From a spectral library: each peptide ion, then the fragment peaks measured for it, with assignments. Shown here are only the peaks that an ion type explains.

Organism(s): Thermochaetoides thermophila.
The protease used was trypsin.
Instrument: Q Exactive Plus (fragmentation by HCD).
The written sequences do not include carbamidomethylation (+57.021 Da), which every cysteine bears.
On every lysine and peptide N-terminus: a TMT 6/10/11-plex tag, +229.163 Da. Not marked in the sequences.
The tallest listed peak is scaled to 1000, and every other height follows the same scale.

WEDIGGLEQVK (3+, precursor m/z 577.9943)
143.118=32 int(IG-CO)
171.112=37 int(IG)
230.170=124 intact tag
240.097=93 int(EQ-H2O)
243.133=38 int(LE)
258.108=38 int(EQ)
376.275=763 y1
416.248=38 b1
475.343=449 y2
545.291=46 b2
585.388=36 y3-H2O
586.375=125 y3-NH3
603.402=347 y3
660.318=410 b3
714.433=86 y4-H2O
715.423=41 y4-NH3
732.445=184 y4
773.402=148 b4
830.424=172 b5
859.451=52 a6
887.445=1000 b6
972.534=124 a7
1000.529=246 b7
1129.572=130 b8
1257.628=37 b9
How sure: 99%